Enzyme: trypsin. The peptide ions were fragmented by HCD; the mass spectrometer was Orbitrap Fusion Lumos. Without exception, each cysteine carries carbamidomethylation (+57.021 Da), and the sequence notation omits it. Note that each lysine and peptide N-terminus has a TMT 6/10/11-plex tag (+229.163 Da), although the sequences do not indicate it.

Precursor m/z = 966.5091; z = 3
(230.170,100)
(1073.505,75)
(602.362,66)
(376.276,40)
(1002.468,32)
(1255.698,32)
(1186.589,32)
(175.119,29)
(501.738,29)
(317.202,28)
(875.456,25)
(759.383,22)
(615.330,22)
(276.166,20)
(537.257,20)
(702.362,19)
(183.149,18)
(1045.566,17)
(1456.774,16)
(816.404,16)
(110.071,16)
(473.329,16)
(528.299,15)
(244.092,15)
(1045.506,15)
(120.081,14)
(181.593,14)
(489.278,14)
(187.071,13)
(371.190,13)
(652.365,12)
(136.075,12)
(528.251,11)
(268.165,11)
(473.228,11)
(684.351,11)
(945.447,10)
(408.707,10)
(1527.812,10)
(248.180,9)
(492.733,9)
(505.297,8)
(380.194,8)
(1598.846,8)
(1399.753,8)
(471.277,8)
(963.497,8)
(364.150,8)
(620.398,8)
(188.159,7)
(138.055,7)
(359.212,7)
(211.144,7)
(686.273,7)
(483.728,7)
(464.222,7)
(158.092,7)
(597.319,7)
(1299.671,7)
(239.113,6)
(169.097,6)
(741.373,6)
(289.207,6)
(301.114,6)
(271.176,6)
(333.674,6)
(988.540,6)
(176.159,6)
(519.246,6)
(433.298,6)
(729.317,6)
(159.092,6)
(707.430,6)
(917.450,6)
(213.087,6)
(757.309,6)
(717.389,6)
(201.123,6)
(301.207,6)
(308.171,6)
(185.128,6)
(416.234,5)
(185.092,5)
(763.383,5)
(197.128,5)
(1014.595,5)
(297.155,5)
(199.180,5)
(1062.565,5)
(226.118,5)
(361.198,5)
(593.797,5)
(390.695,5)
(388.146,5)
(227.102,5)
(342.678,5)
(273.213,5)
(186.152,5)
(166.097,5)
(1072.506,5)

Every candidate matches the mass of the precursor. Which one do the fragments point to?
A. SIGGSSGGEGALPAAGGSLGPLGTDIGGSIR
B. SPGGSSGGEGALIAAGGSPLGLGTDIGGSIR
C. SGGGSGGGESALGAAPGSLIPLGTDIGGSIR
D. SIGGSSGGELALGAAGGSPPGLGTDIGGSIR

The answer is B.

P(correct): 0.99
Assigned peaks: y1-NH3 at 158.092; y1 at 175.119; int. PL-CO at 183.149; int. SP at 185.092; int. AL at 185.128; int. GE at 187.071; int. SI at 201.123; int. PL at 211.144; cleaved tag at 230.170; int. GGE at 244.092; int. PLG at 268.165; y2-NH3 at 271.176; a1 at 289.207; int. GGEG at 301.114; b1 at 317.202; int. EGAL at 371.190; b3 at 471.277; y5 at 489.278; b4 at 528.299; b5-H2O at 597.319; y6 at 602.362; b5 at 615.330; b6-H2O at 684.351; b6 at 702.362; y7 at 717.389; b7-H2O at 741.373; b7 at 759.383; b8 at 816.404; y9 at 875.456; a9 at 917.450; b9 at 945.447; y10 at 988.540; b10 at 1002.468; a11 at 1045.506; y11 at 1045.566; b11 at 1073.505; b12 at 1186.589; y13 at 1255.698; b13 at 1299.671; y15 at 1399.753; y16 at 1456.774; y17 at 1527.812; y18 at 1598.846